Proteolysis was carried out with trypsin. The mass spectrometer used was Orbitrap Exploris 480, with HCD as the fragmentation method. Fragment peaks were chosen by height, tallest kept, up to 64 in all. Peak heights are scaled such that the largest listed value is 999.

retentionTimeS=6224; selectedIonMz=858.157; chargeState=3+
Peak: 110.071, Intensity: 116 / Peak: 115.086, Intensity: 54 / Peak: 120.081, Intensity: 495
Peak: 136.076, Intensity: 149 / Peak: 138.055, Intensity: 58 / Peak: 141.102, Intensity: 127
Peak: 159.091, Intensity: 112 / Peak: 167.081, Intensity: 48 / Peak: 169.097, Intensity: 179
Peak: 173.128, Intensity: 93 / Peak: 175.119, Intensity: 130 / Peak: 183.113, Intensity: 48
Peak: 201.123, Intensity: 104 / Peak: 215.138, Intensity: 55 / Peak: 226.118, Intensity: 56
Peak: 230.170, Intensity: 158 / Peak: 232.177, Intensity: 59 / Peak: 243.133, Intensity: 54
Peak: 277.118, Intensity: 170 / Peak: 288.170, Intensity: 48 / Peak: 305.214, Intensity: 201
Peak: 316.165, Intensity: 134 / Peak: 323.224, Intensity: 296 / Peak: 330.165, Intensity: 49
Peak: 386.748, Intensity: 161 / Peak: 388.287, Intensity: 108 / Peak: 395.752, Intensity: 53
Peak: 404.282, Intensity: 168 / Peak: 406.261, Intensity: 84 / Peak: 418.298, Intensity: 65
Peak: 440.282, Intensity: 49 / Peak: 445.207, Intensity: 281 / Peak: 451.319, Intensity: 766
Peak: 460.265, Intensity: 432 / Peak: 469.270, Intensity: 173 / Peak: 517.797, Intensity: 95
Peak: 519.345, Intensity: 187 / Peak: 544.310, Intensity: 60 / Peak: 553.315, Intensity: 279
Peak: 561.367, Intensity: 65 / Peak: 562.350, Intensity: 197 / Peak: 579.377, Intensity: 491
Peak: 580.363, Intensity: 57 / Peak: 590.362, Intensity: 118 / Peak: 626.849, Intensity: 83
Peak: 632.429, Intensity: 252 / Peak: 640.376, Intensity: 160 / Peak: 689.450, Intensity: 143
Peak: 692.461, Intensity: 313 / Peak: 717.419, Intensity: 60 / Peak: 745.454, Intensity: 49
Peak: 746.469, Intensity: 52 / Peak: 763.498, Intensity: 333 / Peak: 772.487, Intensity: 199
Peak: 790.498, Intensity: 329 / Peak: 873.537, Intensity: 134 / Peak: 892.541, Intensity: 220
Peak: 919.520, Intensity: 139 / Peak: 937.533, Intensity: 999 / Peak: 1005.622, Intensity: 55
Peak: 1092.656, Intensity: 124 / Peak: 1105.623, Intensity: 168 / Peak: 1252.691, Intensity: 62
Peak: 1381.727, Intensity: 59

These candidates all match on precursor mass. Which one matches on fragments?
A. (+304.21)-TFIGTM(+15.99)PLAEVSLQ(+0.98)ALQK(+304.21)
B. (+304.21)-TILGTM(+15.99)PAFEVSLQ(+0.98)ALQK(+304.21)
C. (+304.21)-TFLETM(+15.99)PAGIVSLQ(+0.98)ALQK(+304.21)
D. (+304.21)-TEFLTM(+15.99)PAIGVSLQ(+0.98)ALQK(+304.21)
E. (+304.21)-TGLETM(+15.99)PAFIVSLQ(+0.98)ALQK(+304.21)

Pick B, (+304.21)-TILGTM(+15.99)PAFEVSLQ(+0.98)ALQK(+304.21).

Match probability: 0.99
Annotation: {"imm F": 120.08, "int. PA-CO": 141.10, "int. PA": 169.10, "int. SL-CO": 173.13, "int. SL-H2O": 183.11, "int. SL": 201.12, "int. LQ(+0.98)-CO": 215.14, "int. LQ(+0.98)": 243.13, "int. FE": 277.12, "intact tag": 305.21, "int. PAF": 316.17, "int. SLQ(+0.98)": 330.17, "b1+": 406.26, "int. PAFE": 445.21, "y1+": 451.32, "b2+": 519.35, "y2-H2O+": 561.37, "y2-NH3+": 562.35, "y2+": 579.38, "b3+": 632.43, "b4+": 689.45, "y3+": 692.46, "y4-NH3+": 746.47, "y4+": 763.50, "b5-H2O+": 772.49, "b5+": 790.50, "b6-CH4SO+": 873.54, "y5+": 892.54, "b6-H2O+": 919.52, "b6+": 937.53, "y6+": 1005.62, "y7+": 1092.66, "b8+": 1105.62, "b9+": 1252.69, "b10+": 1381.73}